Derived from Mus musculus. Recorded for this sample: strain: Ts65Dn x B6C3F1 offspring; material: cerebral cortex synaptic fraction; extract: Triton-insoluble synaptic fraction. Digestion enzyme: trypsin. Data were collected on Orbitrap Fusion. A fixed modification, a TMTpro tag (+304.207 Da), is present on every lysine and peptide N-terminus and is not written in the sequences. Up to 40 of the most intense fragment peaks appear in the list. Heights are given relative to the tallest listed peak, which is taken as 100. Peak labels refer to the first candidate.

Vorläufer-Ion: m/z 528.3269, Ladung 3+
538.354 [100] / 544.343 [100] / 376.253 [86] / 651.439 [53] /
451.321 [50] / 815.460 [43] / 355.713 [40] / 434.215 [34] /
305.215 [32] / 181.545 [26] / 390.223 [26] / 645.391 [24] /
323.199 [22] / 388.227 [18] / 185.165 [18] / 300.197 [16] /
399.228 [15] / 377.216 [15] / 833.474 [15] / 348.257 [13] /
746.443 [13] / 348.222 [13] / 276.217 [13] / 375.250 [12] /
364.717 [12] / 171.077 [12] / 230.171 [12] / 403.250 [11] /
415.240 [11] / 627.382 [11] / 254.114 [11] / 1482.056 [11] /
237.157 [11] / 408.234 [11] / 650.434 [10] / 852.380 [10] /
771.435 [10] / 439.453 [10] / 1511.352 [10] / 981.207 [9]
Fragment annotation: 451.32 (y1), 538.35 (y2), 651.44 (y3), 403.25 (y9^3), 376.25 (b1), 544.34 (b3), 645.39 (b4), 746.44 (b5), 833.47 (b6), 627.38 (b4-H2O), 815.46 (b6-H2O), 348.26 (a1), 305.22 (whole tag)
Best match: APATTSVLSK
Confidence: 0.99
PTMs: only the fixed ones | Precursor mass error: +0.1 ppm | Share of listed intensity explained: 57% | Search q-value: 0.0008 | Neutral mass: 1581.959 Da | Stretches of unproven order: P2-A3